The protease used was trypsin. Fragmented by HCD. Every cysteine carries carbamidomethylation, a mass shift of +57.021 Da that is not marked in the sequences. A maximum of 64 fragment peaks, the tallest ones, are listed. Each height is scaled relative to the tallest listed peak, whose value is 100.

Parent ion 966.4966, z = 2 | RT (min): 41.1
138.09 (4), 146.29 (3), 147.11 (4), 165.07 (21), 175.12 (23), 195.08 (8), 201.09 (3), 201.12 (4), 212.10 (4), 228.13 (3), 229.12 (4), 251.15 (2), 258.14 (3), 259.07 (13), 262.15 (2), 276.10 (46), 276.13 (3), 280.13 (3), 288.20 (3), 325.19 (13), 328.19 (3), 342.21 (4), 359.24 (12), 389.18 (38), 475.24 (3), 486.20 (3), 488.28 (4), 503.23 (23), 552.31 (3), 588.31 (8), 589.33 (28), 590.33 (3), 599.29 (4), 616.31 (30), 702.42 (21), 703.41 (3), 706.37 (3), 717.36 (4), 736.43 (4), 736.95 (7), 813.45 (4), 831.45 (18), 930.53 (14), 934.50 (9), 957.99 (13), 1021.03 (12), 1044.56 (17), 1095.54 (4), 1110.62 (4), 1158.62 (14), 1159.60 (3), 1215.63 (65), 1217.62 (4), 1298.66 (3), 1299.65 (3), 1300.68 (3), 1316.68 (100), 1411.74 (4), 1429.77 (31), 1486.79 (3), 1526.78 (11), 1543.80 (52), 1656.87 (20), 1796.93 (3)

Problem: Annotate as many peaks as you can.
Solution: 175.12 (y1 +R), 288.20 (y2 +L), 359.24 (y3 +A), 488.28 (y4 +E), 589.33 (y5 +T), 702.42 (y6 +I), 831.45 (y7 +E), 930.53 (y8 +V), 1044.56 (y9 +N), 1158.62 (y10 +N), 1215.63 (y11 +G), 1316.68 (y12 +T), 1429.77 (y13 +I), 1543.80 (y14 +N), 276.10 (b2 +M(ox)Q), 389.18 (b3 +L), 503.23 (b4 +N), 616.31 (b5 +I), 717.36 (b6 +T), 813.45 (y7-H2O), 1298.66 (y12-H2O), 1299.65 (y12-NH3), 1526.78 (y14-NH3), 212.10 (b2-CH4SO), 259.07 (b2-NH3), 325.19 (b3-CH4SO), 486.20 (b4-NH3), 599.29 (b5-NH3), 475.24 (a4), 934.50 (precursor-CH4SO²⁺), 957.99 (precursor-NH3²⁺), 201.09 (int. EA), 201.12 (int. VE-CO), 228.13 (int. LN), 229.12 (int. VE), 342.21 (int. VEI)

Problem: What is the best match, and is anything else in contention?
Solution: M(ox)QLNITGNNVEITEALR
Certainty: high
Competing matches: -

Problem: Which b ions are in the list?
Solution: b2, b3, b4, b5 and b6.

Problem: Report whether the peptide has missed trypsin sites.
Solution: Zero missed sites.

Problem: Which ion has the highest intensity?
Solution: The identity of the m/z 1316.68 peak is y12: the last 12 residues (TGNNVEITEALR), charge 1+.

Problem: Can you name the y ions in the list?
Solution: y1, y2, y3, y4, y5, y6, y7, y8, y9, y10, y11, y12, y13 and y14.